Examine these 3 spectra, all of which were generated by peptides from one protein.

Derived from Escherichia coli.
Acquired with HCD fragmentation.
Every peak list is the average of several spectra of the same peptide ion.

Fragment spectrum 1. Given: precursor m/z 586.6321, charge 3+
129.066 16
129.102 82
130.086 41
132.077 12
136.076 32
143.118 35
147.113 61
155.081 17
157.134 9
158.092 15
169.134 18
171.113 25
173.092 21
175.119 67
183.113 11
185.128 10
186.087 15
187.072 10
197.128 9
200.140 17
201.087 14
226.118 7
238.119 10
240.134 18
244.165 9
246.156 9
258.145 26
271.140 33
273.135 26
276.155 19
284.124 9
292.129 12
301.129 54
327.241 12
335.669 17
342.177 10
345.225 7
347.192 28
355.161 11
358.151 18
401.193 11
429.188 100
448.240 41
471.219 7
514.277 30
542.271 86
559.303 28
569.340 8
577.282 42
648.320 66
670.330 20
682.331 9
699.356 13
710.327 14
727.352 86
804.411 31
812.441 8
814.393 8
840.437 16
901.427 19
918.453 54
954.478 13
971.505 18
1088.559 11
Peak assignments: 147.113 -> y1 +K | 276.155 -> y2 +E | 347.192 -> y3 +A | 448.240 -> y4 +T | 577.282 -> y5 +E | 648.320 -> y6 +A | 804.411 -> y7 +K(fo) | 918.453 -> y8 +N | 1088.559 -> y10 +GL | 301.129 -> b2 +HY | 358.151 -> b3 +G | 429.188 -> b4 +A | 542.271 -> b5 +L | 670.330 -> b6 +Q | 335.669 -> b6^2+ | 727.352 -> b7 +G | 840.437 -> b8 +L | 954.478 -> b9 +N | 129.102 -> y1-H2O | 130.086 -> y1-NH3 | 258.145 -> y2-H2O | 901.427 -> y8-NH3 | 710.327 -> b7-NH3 | 273.135 -> a2 | 401.193 -> a4 | 514.277 -> a5 | 699.356 -> a7 | 812.441 -> a8 | 129.066 -> internal GA | 143.118 -> internal GL-CO | 155.081 -> internal TA-H2O | 157.134 -> internal AL-CO | 158.092 -> internal QG-CO | 171.113 -> internal GL | 173.092 -> internal TA | 185.128 -> internal AL | 186.087 -> internal QG | 201.087 -> internal AE | 271.140 -> internal NK(fo) | 292.129 -> internal YGA | 342.177 -> internal NK(fo)A | 471.219 -> internal NK(fo)AE | 136.076 -> imm Y
Leading candidate: HYGALQGLNK(fo)AETAEK
Posterior probability: 99%

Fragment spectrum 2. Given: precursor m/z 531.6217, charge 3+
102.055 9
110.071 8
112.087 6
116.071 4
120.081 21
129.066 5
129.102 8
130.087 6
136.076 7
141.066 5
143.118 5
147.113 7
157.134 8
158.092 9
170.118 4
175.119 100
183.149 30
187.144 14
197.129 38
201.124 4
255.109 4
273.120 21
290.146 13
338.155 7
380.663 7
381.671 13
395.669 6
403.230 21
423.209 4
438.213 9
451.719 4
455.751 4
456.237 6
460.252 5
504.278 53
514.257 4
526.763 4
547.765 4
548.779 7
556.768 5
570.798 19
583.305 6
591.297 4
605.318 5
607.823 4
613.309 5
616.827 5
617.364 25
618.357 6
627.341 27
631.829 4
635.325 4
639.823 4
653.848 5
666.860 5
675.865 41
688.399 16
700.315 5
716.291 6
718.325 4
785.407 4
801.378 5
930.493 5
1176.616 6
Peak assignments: 175.119 -> y1 +R | 290.146 -> y2 +D | 403.230 -> y3 +I | 504.278 -> y4 +T | 617.364 -> y5 +L | 688.399 -> y6 +A | 570.798 -> y10^2+ | 627.341 -> y11^2+ +L | 675.865 -> y12^2+ +P | 158.092 -> y1-NH3 | 273.120 -> y2-NH3 | 666.860 -> y12-H2O^2+ | 102.055 -> a1 | 201.124 -> internal SL | 112.087 -> imm R-NH3 | 618.357 -> y5 M+1
Leading candidate: ELPLTESLALTIDR and a sodium ion in place of a proton (+21.982 Da), position not fixed by the fragments
Posterior probability: 99%

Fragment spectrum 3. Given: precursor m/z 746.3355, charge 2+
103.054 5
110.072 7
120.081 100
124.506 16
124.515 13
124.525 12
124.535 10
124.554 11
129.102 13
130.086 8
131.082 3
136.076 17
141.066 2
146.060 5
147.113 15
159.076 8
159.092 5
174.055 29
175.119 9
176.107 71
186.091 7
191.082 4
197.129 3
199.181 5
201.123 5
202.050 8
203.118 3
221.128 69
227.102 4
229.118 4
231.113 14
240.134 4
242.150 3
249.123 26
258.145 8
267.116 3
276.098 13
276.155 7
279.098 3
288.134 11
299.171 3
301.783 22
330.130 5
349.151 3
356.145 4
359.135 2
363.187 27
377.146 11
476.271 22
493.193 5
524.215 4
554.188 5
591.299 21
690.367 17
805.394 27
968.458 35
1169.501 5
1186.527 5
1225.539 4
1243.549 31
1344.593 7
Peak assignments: 147.113 -> y1 +K | 276.155 -> y2 +E | 363.187 -> y3 +S | 476.271 -> y4 +L | 591.299 -> y5 +D | 690.367 -> y6 +V | 805.394 -> y7 +D | 968.458 -> y8 +Y | 1186.527 -> y9 +W(diox) | 1243.549 -> y10 +G | 1344.593 -> y11 +T | 249.123 -> b2 +FT | 524.215 -> b4 +GW(diox) | 129.102 -> y1-H2O | 130.086 -> y1-NH3 | 258.145 -> y2-H2O | 1169.501 -> y9-NH3 | 1225.539 -> y10-H2O | 231.113 -> b2-H2O | 288.134 -> b3-H2O | 221.128 -> a2 | 131.082 -> internal TG-CO | 141.066 -> internal TG-H2O | 159.076 -> internal TG | 201.123 -> internal LS | 229.118 -> internal DL | 276.098 -> internal GW(diox) | 279.098 -> internal YD | 330.130 -> internal DVD | 359.135 -> internal TGW(diox)-H2O | 377.146 -> internal TGW(diox) | 493.193 -> internal YDVD | 554.188 -> internal GW(diox)YD | 120.081 -> imm F | 136.076 -> imm Y | 159.092 -> imm W
Leading candidate: FTGW(diox)YDVDLSEK
Posterior probability: 99%

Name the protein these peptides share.
2,3-bisphosphoglycerate-dependent phosphoglycerate mutase (gpmA, P62707).

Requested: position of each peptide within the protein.
FTGWYDVDLSEK (22-33), HYGALQGLNKAETAEK (91-106), ELPLTESLALTIDR (147-160).

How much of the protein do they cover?
Sequence coverage is 17% (42 of 250 residues).